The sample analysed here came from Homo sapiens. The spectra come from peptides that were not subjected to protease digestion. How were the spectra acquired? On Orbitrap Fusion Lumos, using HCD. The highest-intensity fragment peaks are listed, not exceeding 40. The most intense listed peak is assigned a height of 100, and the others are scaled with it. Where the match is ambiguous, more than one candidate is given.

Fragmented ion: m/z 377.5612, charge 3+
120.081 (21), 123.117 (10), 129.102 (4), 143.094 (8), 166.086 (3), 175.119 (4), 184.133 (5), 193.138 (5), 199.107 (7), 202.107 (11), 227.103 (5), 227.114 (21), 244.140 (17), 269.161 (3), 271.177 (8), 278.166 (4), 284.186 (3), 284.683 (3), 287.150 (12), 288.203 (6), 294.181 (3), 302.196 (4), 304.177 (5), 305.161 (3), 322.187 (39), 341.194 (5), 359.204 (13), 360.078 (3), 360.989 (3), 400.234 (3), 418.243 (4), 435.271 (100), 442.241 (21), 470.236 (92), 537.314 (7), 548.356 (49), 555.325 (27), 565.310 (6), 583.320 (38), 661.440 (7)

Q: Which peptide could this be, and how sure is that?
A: SRPELIFRL
Reliability: near certain

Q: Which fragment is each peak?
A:
* 435.271 = y3
* 470.236 = b4
* 548.356 = y4
* 583.320 = b5
* 555.325 = a5
* 227.114 = b2-NH3
* 442.241 = a4
* 120.081 = immonium F
* 244.140 = b2
* 271.177 = y2-NH3
* 661.440 = y5
* 199.107 = int(PE-CO)
* 565.310 = b5-H2O
* 288.203 = y2
* 341.194 = b3
* 304.177 = int(FR)
* 227.103 = int(PE)
* 418.243 = y3-NH3

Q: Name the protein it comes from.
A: Autophagy-related protein 2 homolog B (ATG2B, Q96BY7), residues 501 to 509.

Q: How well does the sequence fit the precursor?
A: Taking 377.5609 as the calculated m/z, the error equals +0.9 ppm.

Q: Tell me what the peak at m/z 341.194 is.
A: m/z 341.194 is b3: the first 3 residues (SRP), charge 1+.